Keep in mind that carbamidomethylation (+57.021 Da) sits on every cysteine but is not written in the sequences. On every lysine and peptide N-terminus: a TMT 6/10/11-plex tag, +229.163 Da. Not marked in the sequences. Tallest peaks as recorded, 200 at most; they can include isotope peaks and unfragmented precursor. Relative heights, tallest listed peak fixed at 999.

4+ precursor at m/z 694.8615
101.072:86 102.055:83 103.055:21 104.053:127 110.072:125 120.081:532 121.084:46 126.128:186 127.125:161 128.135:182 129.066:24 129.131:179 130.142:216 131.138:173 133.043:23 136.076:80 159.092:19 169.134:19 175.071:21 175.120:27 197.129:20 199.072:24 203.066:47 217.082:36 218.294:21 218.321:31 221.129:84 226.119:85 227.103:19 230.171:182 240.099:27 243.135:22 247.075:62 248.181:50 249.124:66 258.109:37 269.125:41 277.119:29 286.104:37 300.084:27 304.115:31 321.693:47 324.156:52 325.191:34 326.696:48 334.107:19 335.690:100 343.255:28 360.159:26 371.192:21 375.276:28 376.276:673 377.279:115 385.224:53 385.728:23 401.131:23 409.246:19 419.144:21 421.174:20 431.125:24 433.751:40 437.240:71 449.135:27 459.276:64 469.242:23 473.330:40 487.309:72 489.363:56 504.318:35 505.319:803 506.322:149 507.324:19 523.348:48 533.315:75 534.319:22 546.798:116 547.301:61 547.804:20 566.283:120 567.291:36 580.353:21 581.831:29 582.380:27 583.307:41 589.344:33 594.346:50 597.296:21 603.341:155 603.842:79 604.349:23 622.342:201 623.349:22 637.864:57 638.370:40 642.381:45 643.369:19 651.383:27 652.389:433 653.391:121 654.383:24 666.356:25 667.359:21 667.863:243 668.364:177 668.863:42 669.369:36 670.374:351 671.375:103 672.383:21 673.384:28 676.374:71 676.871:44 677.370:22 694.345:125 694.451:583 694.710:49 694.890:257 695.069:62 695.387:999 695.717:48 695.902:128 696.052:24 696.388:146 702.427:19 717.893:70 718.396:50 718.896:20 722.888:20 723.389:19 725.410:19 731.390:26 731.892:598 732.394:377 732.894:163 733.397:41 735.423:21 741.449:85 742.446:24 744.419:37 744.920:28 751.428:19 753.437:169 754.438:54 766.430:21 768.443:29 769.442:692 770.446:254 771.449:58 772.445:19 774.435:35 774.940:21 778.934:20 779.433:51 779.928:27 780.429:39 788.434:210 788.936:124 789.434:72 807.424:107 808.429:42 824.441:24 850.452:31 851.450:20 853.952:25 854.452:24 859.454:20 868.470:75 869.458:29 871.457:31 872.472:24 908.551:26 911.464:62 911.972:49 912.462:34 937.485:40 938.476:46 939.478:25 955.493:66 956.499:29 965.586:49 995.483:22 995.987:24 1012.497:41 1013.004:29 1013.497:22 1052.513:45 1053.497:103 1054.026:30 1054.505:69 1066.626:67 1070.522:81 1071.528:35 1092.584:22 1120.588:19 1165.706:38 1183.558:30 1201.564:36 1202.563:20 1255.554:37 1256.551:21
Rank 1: TTTHVPPELEQIMDSDTFEK
Est. probability: 99%
Could also be: none close
Modifications: only the fixed ones; Matched intensity: 70%; Cleavages seen: 16 of 19; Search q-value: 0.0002; Taxon: Rattus norvegicus; Measured neutral mass: 2775.417 Da
Fragment matches:
| m/z | ion |
|---|---|
| 505.319 | y2 |
| 769.442 | b5 |
| 376.276 | y1 |
| 731.892 | b11 2+ |
| 120.081 | F immonium |
| 652.389 | y3 |
| 732.394 | b11 2+ isotope |
| 670.374 | b4 |
| 770.446 | b5 isotope |
| 667.863 | b10 2+ |
| 130.142 | tag reporter |
| 788.434 | b12 2+ |
| 126.128 | tag reporter |
| 230.171 | tag ion |
| 128.135 | tag reporter |
| 129.131 | tag reporter |
| 668.364 | b10 2+ isotope |
| 131.138 | tag reporter |
| 753.437 | y4 |
| 732.894 | b11 2+ 2nd isotope |
| 127.125 | tag reporter |
| 603.341 | b9 2+ |
| 506.322 | y2 isotope |
| 104.053 | M immonium |
| 694.345 | PPELEQ internal |
| 110.072 | H immonium |
| 788.936 | b12 2+ isotope |
| 653.391 | y3 isotope |
| 566.283 | PPELE internal |
| 546.798 | b8 2+ |
| 377.279 | y1 isotope |
| 671.375 | b4 isotope |
| 1053.497 | y7-NH3 |
| 335.690 | b4 2+ |
| 101.072 | Q immonium |
| 741.449 | a5 |
| 221.129 | TF-CO internal |
| 102.055 | E immonium |
| 1070.522 | y7 |
| 603.842 | b9 2+ isotope |
| 533.315 | b3 |
| 868.470 | y5 |
| 789.434 | b12 2+ 2nd isotope |
| 487.309 | y2-H2O |
| 437.240 | PPEL internal |
| 1054.505 | y7-NH3 isotope |
| 955.493 | y6 |
| 249.124 | TF internal |
| 911.464 | b14 2+ |
| 247.075 | MD internal |
| 547.301 | b8 2+ isotope |
| 771.449 | b5 2nd isotope |
| 754.438 | y4 isotope |
| 385.224 | b5 2+ |
| 324.156 | PPE internal |
| 779.433 | b12-H2O 2+ |
| 911.972 | b14 2+ isotope |
| 326.696 | y3 2+ |
| 203.066 | DS internal |
| 938.476 | y6-NH3 |
| 121.084 | F immonium isotope |
| 642.381 | a4 |
| 1052.513 | y7-H2O |
| 668.863 | b10 2+ 2nd isotope |
| 1012.497 | b16 2+ |
| 733.397 | b11 2+ 3rd isotope |
| 937.485 | y6-H2O |
| 433.751 | b6 2+ |
| 780.429 | b12-H2O 2+ 2nd isotope |
| 286.104 | SDT-H2O internal |
| 258.109 | EQ internal |
| 217.082 | DT internal |
| 669.369 | b10 2+ 3rd isotope |
| 567.291 | PPELE internal isotope |
| 1201.564 | y8 |
| 1071.528 | y7 isotope |
| 304.115 | SDT internal |
| 850.452 | y5-H2O |
| 1183.558 | y8-H2O |
| 1054.026 | y16 2+ |
| 277.119 | FE internal |
| 956.499 | y6 isotope |
| 1013.004 | b16 2+ isotope |
| 240.099 | EQ-H2O internal |
| 449.135 | MDSD internal |
| 779.928 | b12-H2O 2+ isotope |
| 360.159 | IMD internal |
| 853.952 | b13 2+ |
| 939.478 | y6-NH3 isotope |
| 199.072 | DT-H2O internal |
| 854.452 | b13 2+ isotope |
| 742.446 | a5 isotope |
| 995.987 | y15-H2O 2+ isotope |
| 604.349 | b9 2+ 2nd isotope |
| 385.728 | b5 2+ isotope |
| 469.242 | y6-H2O 2+ |
| 1092.584 | b8 |
| 534.319 | b3 isotope |
| 995.483 | y15-H2O 2+ |
| 243.135 | EL internal |
| 672.383 | b4 2nd isotope |
| 735.423 | y4-H2O |
| 371.192 | LEQ internal |
| 419.144 | DSDT internal |
| 175.071 | DS-CO internal |
| 197.129 | VP internal |
| 722.888 | b11-H2O 2+ |
| 547.804 | b8 2+ 2nd isotope |
| 1202.563 | y8 isotope |
| 851.450 | y5-H2O isotope |
| 723.389 | b11-H2O 2+ isotope |
| 751.428 | b5-H2O |
| 227.103 | PE internal |
| 334.107 | MDS internal |
| 507.324 | y2 2nd isotope |
| 169.134 | VP-CO internal |

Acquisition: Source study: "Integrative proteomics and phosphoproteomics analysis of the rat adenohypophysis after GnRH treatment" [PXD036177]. The biological material was derived from Rattus norvegicus. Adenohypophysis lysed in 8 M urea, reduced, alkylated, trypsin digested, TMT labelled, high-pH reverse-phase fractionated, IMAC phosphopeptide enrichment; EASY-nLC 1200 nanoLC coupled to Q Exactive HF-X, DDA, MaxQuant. Sample details: material: adenohypophysis; multiplexed conditions: negative control and GnRH (gonadorelin) treated. Cleaved with trypsin. How were the ions fragmented? By HCD.